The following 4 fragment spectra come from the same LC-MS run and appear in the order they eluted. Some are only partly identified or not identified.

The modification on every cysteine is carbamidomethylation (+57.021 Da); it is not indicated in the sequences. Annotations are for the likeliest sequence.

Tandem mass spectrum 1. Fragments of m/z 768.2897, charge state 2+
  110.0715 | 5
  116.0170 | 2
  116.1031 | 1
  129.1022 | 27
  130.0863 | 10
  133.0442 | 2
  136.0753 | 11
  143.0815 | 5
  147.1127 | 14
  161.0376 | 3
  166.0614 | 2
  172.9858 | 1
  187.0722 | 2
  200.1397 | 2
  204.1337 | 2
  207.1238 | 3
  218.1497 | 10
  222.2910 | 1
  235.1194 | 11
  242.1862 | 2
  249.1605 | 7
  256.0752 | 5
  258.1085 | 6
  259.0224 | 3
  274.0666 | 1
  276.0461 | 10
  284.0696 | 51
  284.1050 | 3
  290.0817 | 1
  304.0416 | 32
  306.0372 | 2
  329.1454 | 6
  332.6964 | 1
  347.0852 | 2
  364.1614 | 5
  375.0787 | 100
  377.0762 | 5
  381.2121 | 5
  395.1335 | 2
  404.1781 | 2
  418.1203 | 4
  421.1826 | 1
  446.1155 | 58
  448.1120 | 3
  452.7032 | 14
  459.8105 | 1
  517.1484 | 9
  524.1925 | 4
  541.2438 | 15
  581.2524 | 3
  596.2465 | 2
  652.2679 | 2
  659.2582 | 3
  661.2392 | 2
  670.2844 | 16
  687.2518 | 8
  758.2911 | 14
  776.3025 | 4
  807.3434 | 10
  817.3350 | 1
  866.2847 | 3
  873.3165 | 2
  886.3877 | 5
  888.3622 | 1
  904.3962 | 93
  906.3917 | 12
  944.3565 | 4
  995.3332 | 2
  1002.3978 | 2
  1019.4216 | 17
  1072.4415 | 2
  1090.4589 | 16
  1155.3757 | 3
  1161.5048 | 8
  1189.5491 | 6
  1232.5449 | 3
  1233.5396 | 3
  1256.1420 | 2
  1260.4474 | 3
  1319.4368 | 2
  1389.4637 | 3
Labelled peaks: nothing assigned
Sequence: not identified

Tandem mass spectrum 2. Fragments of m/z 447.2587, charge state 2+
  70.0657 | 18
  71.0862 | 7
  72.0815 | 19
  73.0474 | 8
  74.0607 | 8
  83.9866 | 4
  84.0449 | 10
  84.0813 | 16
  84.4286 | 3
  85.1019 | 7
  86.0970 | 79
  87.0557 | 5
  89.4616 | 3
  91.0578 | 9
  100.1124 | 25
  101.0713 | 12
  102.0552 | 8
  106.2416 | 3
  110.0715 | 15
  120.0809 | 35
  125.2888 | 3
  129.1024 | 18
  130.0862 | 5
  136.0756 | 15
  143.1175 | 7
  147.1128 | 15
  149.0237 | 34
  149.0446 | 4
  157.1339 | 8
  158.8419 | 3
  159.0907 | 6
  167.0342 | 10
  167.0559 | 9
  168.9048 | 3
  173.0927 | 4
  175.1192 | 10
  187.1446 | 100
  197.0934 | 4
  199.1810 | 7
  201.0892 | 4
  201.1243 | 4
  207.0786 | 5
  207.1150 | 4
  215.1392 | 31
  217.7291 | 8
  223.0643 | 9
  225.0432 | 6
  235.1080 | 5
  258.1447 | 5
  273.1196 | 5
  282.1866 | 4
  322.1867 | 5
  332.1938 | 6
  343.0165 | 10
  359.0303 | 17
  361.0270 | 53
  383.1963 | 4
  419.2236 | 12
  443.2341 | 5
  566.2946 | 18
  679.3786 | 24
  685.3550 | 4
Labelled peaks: y1 +K at 147.11, y3 +GQ at 332.19, y4 +S at 419.22, y5 +F at 566.29, y6 +L at 679.38, b2 +TL at 215.14, y1-H2O at 129.10, y1-NH3 at 130.09, y2-NH3 at 258.14, a1 at 74.06, a2 at 187.14, int. FS-CO at 207.12, int. FS at 235.11, int. SGQ at 273.12, Imm-Q-NH3 at 84.04, Imm-K-NH3 at 84.08, Imm-L/I at 86.10, Imm-Q at 101.07, Imm-F at 120.08
Sequence: TLLFSGQK, probability 0.90
PTMs: none; Error: +1.2 ppm; From protein: Prolow-density lipoprotein receptor-related protein 1 (LRP1, Q07954); Order not fixed by the main ion series: T1-L2, G6-Q7

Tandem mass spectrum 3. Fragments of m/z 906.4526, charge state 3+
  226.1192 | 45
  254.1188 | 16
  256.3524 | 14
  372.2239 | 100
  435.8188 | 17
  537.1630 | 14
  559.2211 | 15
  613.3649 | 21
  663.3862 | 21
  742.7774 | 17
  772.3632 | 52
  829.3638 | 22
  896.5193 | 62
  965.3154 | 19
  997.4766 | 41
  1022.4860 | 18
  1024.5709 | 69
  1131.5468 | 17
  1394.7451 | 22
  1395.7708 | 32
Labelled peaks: nothing assigned
Sequence: no reliable match

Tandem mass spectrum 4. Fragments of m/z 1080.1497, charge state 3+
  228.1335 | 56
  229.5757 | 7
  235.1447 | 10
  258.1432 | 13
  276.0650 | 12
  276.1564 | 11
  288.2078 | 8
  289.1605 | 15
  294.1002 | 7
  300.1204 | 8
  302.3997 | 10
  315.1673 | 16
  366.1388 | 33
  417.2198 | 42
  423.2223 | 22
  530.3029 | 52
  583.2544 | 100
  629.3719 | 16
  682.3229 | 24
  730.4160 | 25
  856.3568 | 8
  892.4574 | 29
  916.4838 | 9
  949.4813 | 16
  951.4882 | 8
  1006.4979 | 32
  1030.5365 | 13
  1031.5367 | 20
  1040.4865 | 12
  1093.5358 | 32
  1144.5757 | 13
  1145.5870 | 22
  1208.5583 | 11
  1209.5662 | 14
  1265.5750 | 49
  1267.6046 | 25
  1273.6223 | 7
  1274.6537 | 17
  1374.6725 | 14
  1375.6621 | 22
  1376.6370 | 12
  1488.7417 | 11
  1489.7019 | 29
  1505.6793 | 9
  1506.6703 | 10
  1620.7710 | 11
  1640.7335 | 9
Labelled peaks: nothing assigned
Sequence: unidentified
Some peaks fit a peptide that may have been co-isolated: VQSTELCAGHLAGGTDSCQGDSGGPLVCFEK (3+), giving b2 at 228.13, y2 at 276.16, b3 at 315.17, y3 at 423.22, y4 at 583.25, y5 at 682.32, y7 at 892.46, y8 at 949.48, y9 at 1006.50, y10 at 1093.54, y11 at 1208.56, y12 at 1265.58, b12 at 1267.60

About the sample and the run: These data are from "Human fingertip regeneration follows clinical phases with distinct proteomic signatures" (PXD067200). Material from Homo sapiens was analysed. Sample details: material: wound fluid; clinical group: fingertip amputation wound; treatment: silicone finger cap. Enzyme used for proteolysis: trypsin. Measurements were performed with Q Exactive HF as the instrument.